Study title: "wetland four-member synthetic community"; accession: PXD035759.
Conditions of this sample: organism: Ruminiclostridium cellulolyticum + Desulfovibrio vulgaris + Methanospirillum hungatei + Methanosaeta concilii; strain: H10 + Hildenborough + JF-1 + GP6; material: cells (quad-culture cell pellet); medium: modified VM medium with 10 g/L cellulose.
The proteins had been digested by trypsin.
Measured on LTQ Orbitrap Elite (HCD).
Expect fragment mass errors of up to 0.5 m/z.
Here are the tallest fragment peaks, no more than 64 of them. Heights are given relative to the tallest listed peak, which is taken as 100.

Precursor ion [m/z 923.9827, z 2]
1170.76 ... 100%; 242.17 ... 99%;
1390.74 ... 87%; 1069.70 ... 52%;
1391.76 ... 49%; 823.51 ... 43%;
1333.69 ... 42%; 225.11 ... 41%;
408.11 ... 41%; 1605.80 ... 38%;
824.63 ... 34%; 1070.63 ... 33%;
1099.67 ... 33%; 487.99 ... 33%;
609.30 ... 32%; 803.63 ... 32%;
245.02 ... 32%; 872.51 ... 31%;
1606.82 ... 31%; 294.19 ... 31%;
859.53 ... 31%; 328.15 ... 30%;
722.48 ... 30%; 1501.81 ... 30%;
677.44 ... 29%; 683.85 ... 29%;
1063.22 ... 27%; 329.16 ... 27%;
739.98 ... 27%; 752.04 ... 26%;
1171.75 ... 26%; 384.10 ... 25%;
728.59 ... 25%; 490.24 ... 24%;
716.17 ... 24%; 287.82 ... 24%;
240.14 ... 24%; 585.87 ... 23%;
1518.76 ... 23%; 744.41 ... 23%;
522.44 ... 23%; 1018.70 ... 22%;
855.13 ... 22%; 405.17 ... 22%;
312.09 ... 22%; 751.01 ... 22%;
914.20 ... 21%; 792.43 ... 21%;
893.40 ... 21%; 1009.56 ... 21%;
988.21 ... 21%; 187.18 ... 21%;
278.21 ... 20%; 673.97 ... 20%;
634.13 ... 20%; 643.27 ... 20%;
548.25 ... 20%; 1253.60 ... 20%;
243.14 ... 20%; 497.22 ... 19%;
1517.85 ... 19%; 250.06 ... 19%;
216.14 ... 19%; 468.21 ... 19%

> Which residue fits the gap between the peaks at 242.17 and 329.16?
Here the gap is 86.99, a match for serine (S) with its residue mass of 87.03.

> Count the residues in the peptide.
Its length is 16 residues.

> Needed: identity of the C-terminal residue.
Lysine, i.e. K.

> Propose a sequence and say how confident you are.
LQSQGYTFVTLSDLFK - almost certain

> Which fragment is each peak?
294.19: y2 +FK
522.44: y4 +DL
609.30: y5 +S
722.48: y6 +L
823.51: y7 +T
1069.70: y9 +FV
1170.76: y10 +T
585.87: y10++
1333.69: y11 +Y
1390.74: y12 +G
1518.76: y13 +Q
1605.80: y14 +S
803.63: y14++
242.17: b2 +LQ
329.16: b3 +S
677.44: b6 +QGY
1501.81: y13-NH3
751.01: y13-H2O++
225.11: b2-NH3
312.09: b3-NH3
497.22: b5-NH3
1070.63: y9 M+1
1171.75: y10 M+1
1391.76: y12 M+1
1606.82: y14 M+1

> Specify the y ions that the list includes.
y2, y4, y5, y6, y7, y9, y10, y11, y12, y13 and y14.

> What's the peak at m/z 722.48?
The peak at m/z 722.48 is assigned to y6, which represents the last 6 residues (LSDLFK), charge 1+.

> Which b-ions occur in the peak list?
b2, b3 and b6.